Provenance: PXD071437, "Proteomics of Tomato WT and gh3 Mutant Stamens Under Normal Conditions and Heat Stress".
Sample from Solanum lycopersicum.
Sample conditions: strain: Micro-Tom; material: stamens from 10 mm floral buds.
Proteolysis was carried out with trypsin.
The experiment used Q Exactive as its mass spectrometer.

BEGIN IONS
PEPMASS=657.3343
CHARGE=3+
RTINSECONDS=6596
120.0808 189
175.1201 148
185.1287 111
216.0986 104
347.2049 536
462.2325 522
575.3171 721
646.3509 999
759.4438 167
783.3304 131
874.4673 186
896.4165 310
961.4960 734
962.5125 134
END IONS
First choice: FTSQFGDLISDLAIDATR
Estimated confidence: confident, 99%
Competing matches: none close
PTMs: none | Theoretical neutral mass: 1968.9793 Da | Mass error: +0.9 ppm | Matched intensity: 97% | Measured neutral mass: 1968.981 Da | Residues whose order the peaks leave open: F1-D7, A16-T17
Fragment ions:
immonium F: 120.0808
y1: 175.1201
int. LA: 185.1287
int. SQ: 216.0986
y3: 347.2049
y4: 462.2325
y5: 575.3171
y6: 646.3509
y7: 759.4438
b7: 783.3304
y8: 874.4673
b8: 896.4165
y9: 961.4960